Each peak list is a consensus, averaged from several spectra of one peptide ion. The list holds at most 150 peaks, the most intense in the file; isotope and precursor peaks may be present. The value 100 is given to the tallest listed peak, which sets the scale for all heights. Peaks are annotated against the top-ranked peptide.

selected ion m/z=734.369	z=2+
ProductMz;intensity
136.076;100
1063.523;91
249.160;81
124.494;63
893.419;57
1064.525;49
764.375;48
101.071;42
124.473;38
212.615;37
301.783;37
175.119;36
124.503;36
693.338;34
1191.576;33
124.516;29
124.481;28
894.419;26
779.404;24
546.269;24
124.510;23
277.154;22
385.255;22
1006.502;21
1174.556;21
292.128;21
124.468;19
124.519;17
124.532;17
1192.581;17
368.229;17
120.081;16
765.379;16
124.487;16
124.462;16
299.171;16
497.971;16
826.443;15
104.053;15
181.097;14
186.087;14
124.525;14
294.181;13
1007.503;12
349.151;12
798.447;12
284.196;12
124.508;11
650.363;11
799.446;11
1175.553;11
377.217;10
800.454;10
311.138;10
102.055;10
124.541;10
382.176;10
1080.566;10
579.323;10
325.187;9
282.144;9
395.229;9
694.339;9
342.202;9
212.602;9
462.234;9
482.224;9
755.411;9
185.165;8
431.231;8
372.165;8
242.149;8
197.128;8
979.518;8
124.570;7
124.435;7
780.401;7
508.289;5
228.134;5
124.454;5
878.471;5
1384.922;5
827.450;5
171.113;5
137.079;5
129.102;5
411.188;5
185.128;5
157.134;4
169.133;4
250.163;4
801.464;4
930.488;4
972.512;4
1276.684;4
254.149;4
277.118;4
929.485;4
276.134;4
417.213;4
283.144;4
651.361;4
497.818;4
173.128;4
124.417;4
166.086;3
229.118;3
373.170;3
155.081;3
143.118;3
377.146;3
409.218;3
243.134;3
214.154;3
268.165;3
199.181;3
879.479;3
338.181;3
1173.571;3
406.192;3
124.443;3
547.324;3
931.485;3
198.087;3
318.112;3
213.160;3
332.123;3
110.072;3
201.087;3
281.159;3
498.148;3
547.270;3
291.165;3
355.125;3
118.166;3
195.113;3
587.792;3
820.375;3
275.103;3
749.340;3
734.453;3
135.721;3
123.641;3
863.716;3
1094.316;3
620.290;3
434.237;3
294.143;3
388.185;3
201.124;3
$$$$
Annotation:
  175.119 y1 +R
  385.255 y3 +PL
  546.269 y4 +C[Carboxymethyl]
  693.338 y5 +F
  764.375 y6 +A
  893.419 y7 +E
  1006.502 y8 +L
  1063.523 y9 +G
  1191.576 y10 +Q
  277.154 b2 +LY
  462.234 b4 +QG
  368.229 y3-17
  1173.571 y10-18
  1174.556 y10-17
  388.185 b3-17
  249.160 a2
  377.217 a3
  434.237 a4
  143.118 GL-28 internal
  171.113 GL internal
  186.087 QG internal
  201.087 EA internal
  243.134 LE internal
  292.128 YQ internal
  299.171 QGL internal
  349.151 YQG internal
  101.071 immonium Q
  102.055 immonium E
  120.081 immonium F
  136.076 immonium Y
  137.079 immonium Y isotope
  250.163 a2 isotope
  547.270 y4 isotope
  694.339 y5 isotope
  765.379 y6 isotope
  894.419 y7 isotope
  1007.503 y8 isotope
  1064.525 y9 isotope
  1175.553 y10-17 isotope
  1192.581 y10 isotope
Match: LYQGLEAFC[Carboxymethyl]PLR
Reliability: 99%
Modifications: carboxymethylation on C9
Chemical formula: C67H102N16O19S
Theoretical neutral mass: 1466.7228 Da
Matched intensity: 49%
From protein: 3-isopropylmalate dehydrogenase (leuB, P30125)
Taxon: Escherichia coli

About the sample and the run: organism=Escherichia coli. Fragmentation by HCD.